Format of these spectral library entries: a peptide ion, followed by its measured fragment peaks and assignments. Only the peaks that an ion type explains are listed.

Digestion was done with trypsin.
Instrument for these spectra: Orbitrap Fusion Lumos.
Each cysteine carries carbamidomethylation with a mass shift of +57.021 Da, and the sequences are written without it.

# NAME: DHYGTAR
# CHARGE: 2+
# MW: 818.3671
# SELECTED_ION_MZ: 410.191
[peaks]
567.289: 999 [y5];
253.093: 675 [b2];
404.225: 539 [y4];
175.119: 401 [y1];
110.071: 326 [H immonium];
225.098: 301 [a2];
235.083: 169 [b2-H2O];
704.347: 130 [y6];
158.092: 109 [y1-NH3];
229.129: 82 [y2-NH3];
550.263: 81 [y5-NH3];
136.076: 78 [Y immonium];
416.156: 59 [b3];
387.200: 53 [y4-NH3];
112.087: 50 [R-NH3 immonium];
401.188: 50 [parent-H2O++];
273.135: 43 [internal HY-CO];
398.147: 39 [b3-H2O];
322.141: 36 [internal YGT];
246.156: 33 [y2];
386.215: 26 [y4-H2O];
549.278: 24 [y5-H2O];
301.131: 22 [internal HY];
330.179: 21 [y3-NH3];
304.131: 21 [internal YGT-H2O];
347.205: 17 [y3]
Reliability: 99%

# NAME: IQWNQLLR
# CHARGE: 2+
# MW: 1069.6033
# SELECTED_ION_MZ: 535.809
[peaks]
829.465: 999 [y6];
643.387: 189 [y5];
940.500: 143 [y7-NH3];
957.526: 120 [y7];
242.150: 105 [b2];
175.119: 67 [y1];
812.442: 63 [y6-NH3];
225.124: 57 [b2-NH3];
529.346: 47 [y4];
401.287: 43 [y3];
288.203: 42 [y2];
626.361: 28 [y5-NH3];
429.189: 27 [internal QWN];
159.092: 23 [W immonium];
512.320: 19 [y4-NH3];
214.155: 14 [a2];
542.273: 12 [b4];
243.109: 12 [internal NQ]
Reliability: 99%